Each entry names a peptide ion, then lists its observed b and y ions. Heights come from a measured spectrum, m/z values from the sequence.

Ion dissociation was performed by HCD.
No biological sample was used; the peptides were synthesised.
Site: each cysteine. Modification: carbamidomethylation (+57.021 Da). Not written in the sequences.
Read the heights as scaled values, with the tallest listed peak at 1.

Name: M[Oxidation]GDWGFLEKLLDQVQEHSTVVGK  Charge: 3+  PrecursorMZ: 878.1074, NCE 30
147.113 0.260 = y1+
204.134 0.830 = y2+
205.064 0.713 = b2+
303.203 0.469 = y3+
320.091 1.000 = b3+
503.319 0.134 = y5+
506.170 0.250 = b4+
563.192 0.204 = b5+
590.351 0.280 = y6+
606.323 0.261 = y11++
663.836 0.131 = y12++
711.342 0.269 = b12++
720.378 0.135 = y13++
727.410 0.371 = y7+
856.452 0.326 = y8+
905.489 0.291 = y16++
962.031 0.185 = y17++
984.511 0.459 = y9+
1064.076 0.332 = y19++
1083.579 0.183 = y10+
1193.566 0.169 = b10+
1211.638 0.196 = y11+
1326.665 0.231 = y12+

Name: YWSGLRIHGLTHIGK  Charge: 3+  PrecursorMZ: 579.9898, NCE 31
147.113 0.024 = y1+
204.134 0.074 = y2+
317.218 0.065 = y3+
350.150 0.090 = b2+
431.748 0.005 = y8++
454.277 0.027 = y4+
507.269 0.015 = b8++
555.325 0.026 = y5+
566.341 0.012 = y10++
622.883 0.014 = y11++
651.394 0.100 = y12++
668.409 0.006 = y6+
694.910 1.000 = y13++
711.375 0.035 = b12++
725.430 0.051 = y7+
763.389 0.006 = b6+
767.917 0.005 = b13++
787.949 0.274 = y14++
796.428 0.014 = b14++
862.489 0.011 = y8+
876.473 0.006 = b7+
975.573 0.004 = y9+
1013.532 0.005 = b8+
1284.685 0.006 = b11+

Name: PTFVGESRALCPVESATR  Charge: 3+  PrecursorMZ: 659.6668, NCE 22
175.119 0.084 = y1+
199.108 0.396 = b2+
346.176 0.273 = b3+
380.203 0.214 = y7++
445.245 0.270 = b4+
460.219 0.128 = y8++
502.266 0.161 = b5+
529.785 0.108 = b10++
563.278 0.093 = y5+
609.800 0.391 = b11++
631.309 0.196 = b6+
673.846 0.114 = y12++
738.367 0.276 = y13++
759.400 0.296 = y7+
766.878 1.000 = y14++
816.412 0.591 = y15++
889.946 0.967 = y16++
919.430 0.126 = y8+
940.470 0.422 = y17++

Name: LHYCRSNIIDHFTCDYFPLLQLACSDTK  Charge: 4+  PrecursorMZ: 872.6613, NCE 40
147.113 0.459 = y1+
248.160 0.679 = y2+
251.150 0.851 = b2+
363.187 0.173 = y3+
414.214 0.217 = b3+
450.219 0.354 = y4+
610.250 0.474 = y5+
636.811 0.295 = b10++
644.954 0.260 = b15+++
681.287 0.734 = y6+
705.341 0.379 = b11++
778.875 0.385 = b12++
794.371 0.714 = y7+
922.430 0.292 = y8+
931.420 0.182 = b7+
966.928 1.000 = b15++
1048.459 0.232 = b16++
1148.598 0.143 = y10+
1157.588 0.295 = b9+
1245.651 0.214 = y11+
1272.615 0.637 = b10+

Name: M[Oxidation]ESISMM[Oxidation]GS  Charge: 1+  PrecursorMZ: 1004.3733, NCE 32
277.085 1.000 = b2+
310.107 0.399 = y3+
364.117 0.572 = b3+
441.147 0.175 = y4+
477.201 0.071 = b4+
528.179 0.215 = y5+
564.233 0.133 = b5+
641.263 0.067 = y6+

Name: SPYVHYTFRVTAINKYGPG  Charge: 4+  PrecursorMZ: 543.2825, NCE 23
173.092 0.115 = y2+
185.092 0.163 = b2+
230.114 0.052 = y3+
292.645 0.048 = b5++
374.177 0.035 = b6++
374.703 0.035 = y7++
393.177 0.027 = y4+
474.910 0.049 = b12+++
512.605 0.062 = b13+++
521.272 0.088 = y5+
529.616 0.033 = y14+++
575.302 0.173 = y15+++
584.283 0.065 = b5+
608.325 0.117 = y16+++
635.315 0.241 = y6+
661.864 0.058 = y12++
662.679 1.000 = y17+++
666.679 0.038 = b17+++
676.343 0.045 = b11++
695.030 0.673 = y18+++
711.862 0.336 = b12++
712.388 0.353 = y13++
748.399 0.030 = y7+
768.404 0.071 = b13++
793.920 0.157 = y14++
825.425 0.028 = b14++
862.449 0.034 = y15++

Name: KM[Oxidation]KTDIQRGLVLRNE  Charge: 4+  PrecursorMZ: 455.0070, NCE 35
148.060 0.947 = y1+
266.148 0.128 = y4++
276.138 0.069 = b2+
310.657 0.088 = b5++
400.735 0.097 = y7++
418.204 0.374 = y3+
478.785 0.374 = y8++
531.289 1.000 = y4+
542.815 0.959 = y9++
594.332 0.184 = b10++
599.357 0.899 = y10++
630.357 0.232 = y5+
656.870 0.495 = y11++
707.394 0.459 = y12++
800.462 0.134 = y7+

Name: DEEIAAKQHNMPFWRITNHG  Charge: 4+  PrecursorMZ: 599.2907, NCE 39
213.098 0.375 = y2+
245.077 1.000 = b2+
271.140 0.019 = y5++
327.141 0.045 = y3+
374.119 0.330 = b3+
428.189 0.044 = y4+
515.765 0.027 = y8++
541.273 0.061 = y5+
564.291 0.227 = y9++
568.770 0.025 = b10++
589.295 0.043 = y14+++
612.974 0.058 = y15+++
629.811 0.050 = y10++
636.653 0.081 = y16+++
674.348 0.035 = y17+++
686.833 0.051 = y11++
697.374 0.063 = y6+
755.362 0.137 = y12++
883.439 0.141 = y14++
883.453 0.141 = y7+
954.476 0.055 = y16++
1030.522 0.053 = y8+
1127.574 0.297 = y9+
1258.615 0.063 = y10+
1372.658 0.036 = y11+

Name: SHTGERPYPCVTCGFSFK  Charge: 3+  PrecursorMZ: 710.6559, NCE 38
147.113 0.364 = y1+
225.098 1.000 = b2+
294.181 0.235 = y2+
326.146 0.075 = b3+
381.213 0.164 = y3+
464.717 0.018 = b8++
528.282 0.018 = y4+
585.303 0.064 = y5+
593.259 0.082 = b10++
642.793 0.042 = b11++
745.334 0.077 = y6+
846.381 0.081 = y7+
902.911 0.064 = y15++
928.427 0.054 = b8+
945.450 0.045 = y8+
953.435 0.120 = y16++
1105.480 0.020 = y9+
1202.533 0.054 = y10+

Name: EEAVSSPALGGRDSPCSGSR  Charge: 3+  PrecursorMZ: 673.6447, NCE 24
175.119 0.014 = y1+
259.092 0.080 = b2+
330.130 0.092 = b3+
429.198 0.037 = b4+
568.249 0.054 = y11++
624.791 0.028 = y12++
635.307 0.029 = b13++
660.310 0.018 = y13++
708.836 0.356 = y14++
752.352 0.245 = y15++
795.868 1.000 = y16++
845.402 0.174 = y17++
880.921 0.239 = y18++

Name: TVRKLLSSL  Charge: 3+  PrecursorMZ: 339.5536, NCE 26
132.102 1.000 = y1+
201.123 0.359 = b2+
219.134 0.168 = y2+
356.247 0.209 = b6++
399.763 0.329 = b7++
443.279 0.389 = b8++
598.404 0.314 = b5+
711.488 0.137 = b6+

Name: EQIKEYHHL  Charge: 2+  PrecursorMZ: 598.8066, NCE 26
258.108 0.486 = b2+
269.161 0.777 = y2+
371.193 0.092 = b3+
406.220 0.163 = y3+
413.714 0.111 = y6++
464.730 0.054 = b7++
470.256 0.183 = y7++
533.259 1.000 = b8++
534.285 0.094 = y8++
569.283 0.179 = y4+
628.330 0.105 = b5+
698.326 0.338 = y5+
791.393 0.083 = b6+
826.421 0.655 = y6+
928.452 0.804 = b7+
939.505 0.521 = y7+